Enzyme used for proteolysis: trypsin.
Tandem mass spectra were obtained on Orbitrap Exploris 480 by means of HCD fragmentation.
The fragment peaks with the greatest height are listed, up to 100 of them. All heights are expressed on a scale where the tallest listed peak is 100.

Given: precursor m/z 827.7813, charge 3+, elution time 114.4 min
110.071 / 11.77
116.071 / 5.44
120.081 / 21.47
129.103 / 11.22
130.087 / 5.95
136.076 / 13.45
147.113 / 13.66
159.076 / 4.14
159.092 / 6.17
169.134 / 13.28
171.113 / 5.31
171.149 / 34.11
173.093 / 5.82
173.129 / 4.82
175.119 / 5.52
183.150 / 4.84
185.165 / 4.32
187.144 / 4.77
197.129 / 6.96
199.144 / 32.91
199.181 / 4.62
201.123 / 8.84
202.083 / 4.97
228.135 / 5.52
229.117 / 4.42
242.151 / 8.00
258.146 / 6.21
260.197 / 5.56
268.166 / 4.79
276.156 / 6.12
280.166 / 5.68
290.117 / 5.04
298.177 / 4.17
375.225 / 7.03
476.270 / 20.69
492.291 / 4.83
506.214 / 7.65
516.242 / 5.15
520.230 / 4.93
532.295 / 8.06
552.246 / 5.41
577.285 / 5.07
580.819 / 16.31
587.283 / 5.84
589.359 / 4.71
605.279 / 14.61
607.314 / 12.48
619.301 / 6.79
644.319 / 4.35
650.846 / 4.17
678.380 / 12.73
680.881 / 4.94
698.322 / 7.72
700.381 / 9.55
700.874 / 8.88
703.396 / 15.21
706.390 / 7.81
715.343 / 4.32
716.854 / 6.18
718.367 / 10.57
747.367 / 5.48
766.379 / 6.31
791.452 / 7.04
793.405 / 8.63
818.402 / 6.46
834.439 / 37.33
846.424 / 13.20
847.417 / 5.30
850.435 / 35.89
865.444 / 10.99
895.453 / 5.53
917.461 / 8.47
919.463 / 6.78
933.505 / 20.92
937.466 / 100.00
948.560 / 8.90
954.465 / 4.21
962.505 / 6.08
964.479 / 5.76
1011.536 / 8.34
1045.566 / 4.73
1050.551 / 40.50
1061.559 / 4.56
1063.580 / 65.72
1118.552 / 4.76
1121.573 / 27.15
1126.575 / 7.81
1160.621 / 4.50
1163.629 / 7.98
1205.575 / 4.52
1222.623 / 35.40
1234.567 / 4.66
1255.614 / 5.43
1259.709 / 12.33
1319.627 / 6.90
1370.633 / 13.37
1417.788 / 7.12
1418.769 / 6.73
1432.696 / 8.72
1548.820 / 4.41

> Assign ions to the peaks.
147.113 y1, 260.197 y2, 375.225 y3, 476.270 y4, 589.359 y5, 703.396 y6, 834.439 y7, 933.505 y8, 1121.573 y10, 1222.623 y11, 199.144 b2, 948.560 b9, 1063.580 b10, 532.295 b10^2, 1160.621 b11, 580.819 b11^2, 1259.709 b12, 680.881 b13^2, 1417.788 b14, 1548.820 b15, 129.103 y1-H2O, 130.087 y1-NH3, 1205.575 y11-NH3, 700.874 y13-H2O^2, 1045.566 b10-H2O, 700.381 b14-H2O^2, 171.149 a2, 258.146 internal VTG, 280.166 internal PVT-H2O, 290.117 internal TGM, 298.177 internal PVT, 110.071 H immonium

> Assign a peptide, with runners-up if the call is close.
VVVTIHGEIDPVTGMVMNLTDLK, confident

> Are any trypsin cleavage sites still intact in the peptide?
None present.